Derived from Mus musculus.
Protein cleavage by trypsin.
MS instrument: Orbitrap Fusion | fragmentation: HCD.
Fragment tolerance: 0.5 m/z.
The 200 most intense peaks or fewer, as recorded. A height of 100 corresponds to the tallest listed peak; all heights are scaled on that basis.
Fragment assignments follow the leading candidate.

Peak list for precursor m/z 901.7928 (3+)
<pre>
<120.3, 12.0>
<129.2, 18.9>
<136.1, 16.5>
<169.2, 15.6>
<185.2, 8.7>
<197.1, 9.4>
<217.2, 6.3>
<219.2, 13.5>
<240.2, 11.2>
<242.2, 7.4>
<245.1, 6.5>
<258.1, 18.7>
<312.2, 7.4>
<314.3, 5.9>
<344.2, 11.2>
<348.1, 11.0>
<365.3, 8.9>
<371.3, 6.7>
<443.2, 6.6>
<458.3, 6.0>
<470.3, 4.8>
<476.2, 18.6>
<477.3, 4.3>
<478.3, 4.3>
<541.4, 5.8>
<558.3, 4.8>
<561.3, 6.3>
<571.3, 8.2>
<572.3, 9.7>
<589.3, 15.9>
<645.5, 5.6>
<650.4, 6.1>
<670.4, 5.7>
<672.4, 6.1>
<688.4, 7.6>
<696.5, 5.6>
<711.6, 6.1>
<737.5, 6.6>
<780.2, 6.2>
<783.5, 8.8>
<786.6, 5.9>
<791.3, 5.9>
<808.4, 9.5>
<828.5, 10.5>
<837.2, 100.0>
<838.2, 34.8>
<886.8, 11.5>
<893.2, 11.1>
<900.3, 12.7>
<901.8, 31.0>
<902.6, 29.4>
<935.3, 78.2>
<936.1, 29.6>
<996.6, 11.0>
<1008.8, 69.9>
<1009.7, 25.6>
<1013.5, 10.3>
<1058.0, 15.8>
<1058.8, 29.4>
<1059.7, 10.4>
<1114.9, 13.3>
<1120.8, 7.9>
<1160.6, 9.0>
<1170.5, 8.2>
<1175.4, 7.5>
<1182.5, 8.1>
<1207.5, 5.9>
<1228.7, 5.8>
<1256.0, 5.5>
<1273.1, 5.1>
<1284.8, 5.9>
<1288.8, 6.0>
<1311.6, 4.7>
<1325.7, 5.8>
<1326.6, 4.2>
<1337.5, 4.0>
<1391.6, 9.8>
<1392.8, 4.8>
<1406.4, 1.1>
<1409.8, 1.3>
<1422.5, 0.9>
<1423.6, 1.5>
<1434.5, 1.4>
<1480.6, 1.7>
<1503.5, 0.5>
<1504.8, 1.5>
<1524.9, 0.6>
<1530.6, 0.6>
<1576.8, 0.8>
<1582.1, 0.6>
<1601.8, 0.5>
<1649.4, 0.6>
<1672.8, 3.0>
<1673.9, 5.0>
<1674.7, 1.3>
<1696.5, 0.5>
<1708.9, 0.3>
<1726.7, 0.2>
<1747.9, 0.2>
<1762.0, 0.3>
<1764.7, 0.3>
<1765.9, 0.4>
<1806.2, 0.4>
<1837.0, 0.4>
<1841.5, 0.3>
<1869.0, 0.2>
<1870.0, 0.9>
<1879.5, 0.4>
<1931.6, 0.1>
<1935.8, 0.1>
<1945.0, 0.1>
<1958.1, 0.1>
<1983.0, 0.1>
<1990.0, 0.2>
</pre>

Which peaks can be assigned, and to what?
y14++: 837.2
y16++: 935.3
y17++: 1008.8
b4: 476.2
b5: 589.3
y18++: 1058.0
b2: 219.2
y19++: 1114.9
imm F: 120.3
y15++: 886.8
y8-NH3: 996.6
b3: 348.1
y8 or b9-H2O: 1013.5
y11: 1391.6
b5-NH3: 572.3
y9: 1160.6
b5-H2O: 571.3
b6: 688.4
y2: 312.2
a5: 561.3
b4-H2O: 458.3
y10: 1288.8
y4: 541.4
y11++: 696.5
b15-NH3: 1673.9
y11 isotope: 1392.8
b4 isotope: 477.3
y12: 1504.8
b15-NH3 isotope: 1674.7
y16: 1869.0

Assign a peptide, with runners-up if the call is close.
{"SMEQIVFPVPAICQFLTEETKHR": "confident"}

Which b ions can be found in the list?
b2, b3, b4, b5 and b6.

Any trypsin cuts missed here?
Missed sites: 1, after K21.

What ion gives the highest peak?
What appears at m/z 837.2 is y14++, namely the last 14 residues (PAICQFLTEETKHR), charge 2+.

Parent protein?
Inositol 1,4,5-trisphosphate-gated calcium channel ITPR3 (Itpr3, P70227), residues 2131 to 2153.